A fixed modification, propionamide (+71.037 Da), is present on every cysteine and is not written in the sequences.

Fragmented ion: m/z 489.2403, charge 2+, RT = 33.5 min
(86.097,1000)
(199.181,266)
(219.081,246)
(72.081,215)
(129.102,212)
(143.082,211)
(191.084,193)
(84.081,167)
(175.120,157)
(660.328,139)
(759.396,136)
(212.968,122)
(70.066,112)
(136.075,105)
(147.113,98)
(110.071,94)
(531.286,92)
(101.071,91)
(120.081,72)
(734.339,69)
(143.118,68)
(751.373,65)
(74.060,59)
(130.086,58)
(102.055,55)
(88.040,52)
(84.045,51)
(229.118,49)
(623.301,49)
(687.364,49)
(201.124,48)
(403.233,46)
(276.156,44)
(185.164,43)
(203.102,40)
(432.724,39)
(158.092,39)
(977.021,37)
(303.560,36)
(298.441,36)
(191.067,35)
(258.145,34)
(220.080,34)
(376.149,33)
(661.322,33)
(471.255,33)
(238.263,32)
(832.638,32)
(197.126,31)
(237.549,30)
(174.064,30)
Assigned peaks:
- y1, 175.120
- y3, 403.233
- y4, 531.286
- y5, 660.328
- y6, 759.396
- b2, 219.081
- y1-NH3, 158.092
- a2, 191.084
- int(VE-CO), 201.124
- int(VE), 229.118
- imm(V), 72.081
- imm(E-H2O), 84.045
- imm(L/I), 86.097
- imm(D), 88.040
- imm(Q), 101.071
- imm(E), 102.055
What it could be: {"SMVEQLDR": 0.99}
Modifications: none
Elemental formula: C39H68N12O15S
Error: +1.3 ppm
Bonds covered: 5 of 7
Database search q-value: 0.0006
Taxon: Bos taurus
Precursor neutral mass: 976.466 Da
Stretches of unproven order: S1-M2, L6-D7

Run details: Origin (species): Bos taurus. Protease: trypsin. Which instrument? Q Exactive HF.